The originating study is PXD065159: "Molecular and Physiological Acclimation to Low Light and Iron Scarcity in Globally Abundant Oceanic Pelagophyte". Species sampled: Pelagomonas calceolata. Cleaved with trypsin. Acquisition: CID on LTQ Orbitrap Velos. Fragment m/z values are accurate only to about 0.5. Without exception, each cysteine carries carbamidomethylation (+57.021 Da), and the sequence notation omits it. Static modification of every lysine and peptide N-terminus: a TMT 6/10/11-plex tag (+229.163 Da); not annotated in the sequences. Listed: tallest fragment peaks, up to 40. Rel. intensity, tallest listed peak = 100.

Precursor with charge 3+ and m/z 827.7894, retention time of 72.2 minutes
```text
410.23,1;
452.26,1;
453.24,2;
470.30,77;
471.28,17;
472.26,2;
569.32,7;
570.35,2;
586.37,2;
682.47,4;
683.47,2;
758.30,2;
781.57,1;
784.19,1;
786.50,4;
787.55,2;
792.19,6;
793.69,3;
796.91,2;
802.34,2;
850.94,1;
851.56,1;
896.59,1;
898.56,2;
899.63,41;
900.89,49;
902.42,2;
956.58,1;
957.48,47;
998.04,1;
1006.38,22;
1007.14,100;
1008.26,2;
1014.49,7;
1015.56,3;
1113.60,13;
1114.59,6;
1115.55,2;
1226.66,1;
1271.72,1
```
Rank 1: DQISLIPFQGDAADVLVPPTR (confidence 0.90)
Modified residues: only the fixed ones | Calculated monoisotopic mass: 2480.3478 Da | Error: -0.6 ppm | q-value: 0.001 | Precursor neutral mass: 2480.346 Da | Order taken from the database: D1-I3, S4-L5, P7-A13, D14-V15, P18-R21
Ions assigned: 470.30 = y4; 900.89 = b15++; 957.48 = b16++; 899.63 = b6; 1006.38 = b17++; 471.28 = y4 iso1; 792.19 = y15++; 682.47 = y6; 786.50 = b5; 793.69 = b13++; 586.37 = b3; 683.47 = y6 iso1; 787.55 = b5 iso1